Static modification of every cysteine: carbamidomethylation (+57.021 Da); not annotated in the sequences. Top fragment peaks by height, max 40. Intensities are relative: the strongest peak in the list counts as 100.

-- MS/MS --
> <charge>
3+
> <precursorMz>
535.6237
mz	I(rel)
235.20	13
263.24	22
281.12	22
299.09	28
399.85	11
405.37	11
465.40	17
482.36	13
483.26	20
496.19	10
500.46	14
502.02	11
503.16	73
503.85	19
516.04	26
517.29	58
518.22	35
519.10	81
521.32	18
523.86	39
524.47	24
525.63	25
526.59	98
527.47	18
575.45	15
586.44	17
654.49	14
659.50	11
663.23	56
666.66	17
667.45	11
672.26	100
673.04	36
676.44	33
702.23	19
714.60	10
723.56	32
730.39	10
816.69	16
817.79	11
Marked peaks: 575.45 (y5); 676.44 (y6 +T); 672.26 (y12^2); 263.24 (b2 +YV); 586.44 (b5 +PLL); 816.69 (b7 +TE); 465.40 (b8^2 +L); 516.04 (b9^2 +T); 399.85 (b7-18^2); 235.20 (a2); 659.50 (a6 or y6-17)
Candidate sequences:
#1 YVPLLTELTDQANK (90%)
Formula: C72H117N17O24; Intensity explained: 25%; Bonds covered: 5 of 13; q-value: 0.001; Species: Selaginella moellendorffii; Measured neutral mass: 1603.849 Da

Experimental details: Biological source: Selaginella moellendorffii. Sample details: run type: fraction series; material: green tissue; extract: native protein extract, size exclusion chromatography; fraction: SEC fraction 30. The proteins underwent trypsin digestion. The instrument used was Orbitrap Fusion Lumos. The fragment scans are low resolution (about ±0.5 m/z).